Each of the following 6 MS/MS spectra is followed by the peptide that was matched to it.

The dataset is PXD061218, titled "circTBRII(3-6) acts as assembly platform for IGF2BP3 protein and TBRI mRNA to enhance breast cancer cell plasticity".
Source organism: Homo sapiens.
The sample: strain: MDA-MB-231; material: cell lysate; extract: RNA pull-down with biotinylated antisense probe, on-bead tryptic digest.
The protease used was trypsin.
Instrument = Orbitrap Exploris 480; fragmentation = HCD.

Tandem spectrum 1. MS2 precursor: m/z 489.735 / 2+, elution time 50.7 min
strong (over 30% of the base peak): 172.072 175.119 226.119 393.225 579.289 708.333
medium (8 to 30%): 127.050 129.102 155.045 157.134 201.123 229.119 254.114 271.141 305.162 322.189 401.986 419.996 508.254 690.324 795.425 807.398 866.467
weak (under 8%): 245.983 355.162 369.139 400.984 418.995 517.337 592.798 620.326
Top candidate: GNVEADAFR - 0.99
Fragment matches:
b2: 172.072
y5: 579.289
y6: 708.333
y3: 393.225
y1: 175.119
y7: 807.398
b2-NH3: 155.045
int VE-CO: 201.123
y4: 508.254
y6-H2O: 690.324
b3: 271.141
int VE: 229.119
y2-NH3: 305.162
y2: 322.189
b3-NH3: 254.114

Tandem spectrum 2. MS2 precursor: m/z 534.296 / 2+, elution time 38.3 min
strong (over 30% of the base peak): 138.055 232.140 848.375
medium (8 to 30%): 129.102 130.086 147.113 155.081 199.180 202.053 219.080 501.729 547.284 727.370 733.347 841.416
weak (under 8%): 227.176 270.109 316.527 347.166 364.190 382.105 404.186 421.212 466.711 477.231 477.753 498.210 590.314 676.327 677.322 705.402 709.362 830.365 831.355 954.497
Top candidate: LLNHLNSEK - 0.99
Fragment matches:
y1-H2O: 129.102
a2: 199.180
y1: 147.113
y1-NH3: 130.086
y7: 841.416
y6: 727.370
y5: 590.314
b2: 227.176
y7++: 421.212
y4: 477.231
y6++: 364.190
y8++: 477.753
y8: 954.497
b6: 705.402
y6-H2O: 709.362

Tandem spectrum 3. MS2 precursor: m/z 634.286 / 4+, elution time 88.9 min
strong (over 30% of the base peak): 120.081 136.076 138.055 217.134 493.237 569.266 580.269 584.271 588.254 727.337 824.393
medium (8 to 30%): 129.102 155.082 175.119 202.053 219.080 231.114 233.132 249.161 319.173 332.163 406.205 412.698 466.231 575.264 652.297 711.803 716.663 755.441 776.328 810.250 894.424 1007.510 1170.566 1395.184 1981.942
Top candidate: AM(ox)TDTFTLQAHDQFSPFSSSSGR - 0.90
Fragment matches:
y6: 580.269
immonium F: 120.081
y8: 824.393
y5: 493.237
y7: 727.337
y16+++: 584.271
y4: 406.205
y8++: 412.698
b2: 219.080
y1: 175.119
b2-CH4SO: 155.082
y3: 319.173
int FSP: 332.163

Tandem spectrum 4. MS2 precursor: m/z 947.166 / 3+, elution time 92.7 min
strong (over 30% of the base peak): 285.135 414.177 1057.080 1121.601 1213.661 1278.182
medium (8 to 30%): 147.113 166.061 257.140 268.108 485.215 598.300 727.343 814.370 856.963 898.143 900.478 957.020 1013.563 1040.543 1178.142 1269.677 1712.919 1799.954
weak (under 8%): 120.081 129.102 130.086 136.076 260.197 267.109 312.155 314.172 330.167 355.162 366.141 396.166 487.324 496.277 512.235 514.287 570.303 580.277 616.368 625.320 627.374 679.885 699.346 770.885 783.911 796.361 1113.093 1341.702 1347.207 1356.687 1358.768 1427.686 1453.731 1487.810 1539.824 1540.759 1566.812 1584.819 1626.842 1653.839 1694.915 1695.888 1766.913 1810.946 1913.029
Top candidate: FHEALESILSPQETLKERDENLLK - 0.99
Fragment matches:
b2: 285.135
b3: 414.177
y22++: 1278.182
y21++: 1213.661
y19++: 1121.601
y18++: 1057.080
y14++: 856.963
y16++: 957.020
y15++: 900.478
b4: 485.215
y20++: 1178.142
a2: 257.140
y14: 1712.919
b5: 598.300
b6: 727.343
y22-NH3++: 1269.677
y23+++: 898.143
y15: 1799.954
y1: 147.113
y17++: 1013.563
b7: 814.370
b9: 1040.543
y2: 260.197
int HE: 267.109
y19-NH3++: 1113.093
y5: 616.368
a5: 570.303
y1-H2O: 129.102
y16: 1913.029
b7-H2O: 796.361
y1-NH3: 130.086
y11: 1358.768
int LES: 330.167
y12: 1487.810
int EAL: 314.172
b3-H2O: 396.166
int PQE: 355.162
int LES-H2O: 312.155
immonium F: 120.081
y4: 487.324
a6: 699.346
y11++: 679.885
y14-H2O: 1694.915

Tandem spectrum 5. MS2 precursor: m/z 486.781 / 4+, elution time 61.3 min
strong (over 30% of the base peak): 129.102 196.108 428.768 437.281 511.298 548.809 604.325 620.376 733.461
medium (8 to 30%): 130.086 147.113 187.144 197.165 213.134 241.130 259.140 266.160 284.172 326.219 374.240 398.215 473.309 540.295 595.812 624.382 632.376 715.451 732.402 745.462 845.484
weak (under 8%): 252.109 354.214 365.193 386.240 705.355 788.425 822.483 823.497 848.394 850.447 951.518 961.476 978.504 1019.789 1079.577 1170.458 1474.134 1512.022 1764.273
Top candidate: KTIQLTHEQQLILNHK - 0.99
Fragment matches:
y1-H2O: 129.102
y4: 511.298
b10++: 604.325
b9++: 540.295
y1: 147.113
y5: 624.382
b10-NH3++: 595.812
y2: 284.172
y1-NH3: 130.086
y3: 398.215
y2-H2O: 266.160
int LNH: 365.193
b9: 1079.577
b8: 951.518
b7: 822.483

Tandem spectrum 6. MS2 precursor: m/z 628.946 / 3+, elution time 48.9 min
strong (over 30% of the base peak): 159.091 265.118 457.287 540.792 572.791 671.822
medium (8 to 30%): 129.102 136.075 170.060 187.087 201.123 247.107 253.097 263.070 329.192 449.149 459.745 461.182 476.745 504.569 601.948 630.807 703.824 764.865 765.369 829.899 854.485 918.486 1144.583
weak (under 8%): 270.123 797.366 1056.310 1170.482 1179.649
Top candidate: EYWM(ox)DPEGEM(ox)KPGRK - 0.90
Fragment matches:
immonium W: 159.091
y10++: 572.791
a2: 265.118
y4: 457.287
y12-CH4SO++: 671.822
y10-CH4SO++: 540.792
y1-H2O: 129.102
immonium Y: 136.075
y12++: 703.824
b3-H2O: 461.182
y8: 918.486
int WM(ox)D: 449.149
y10: 1144.583
y8++: 459.745
int M(ox)D: 263.070
y8-CH4SO: 854.485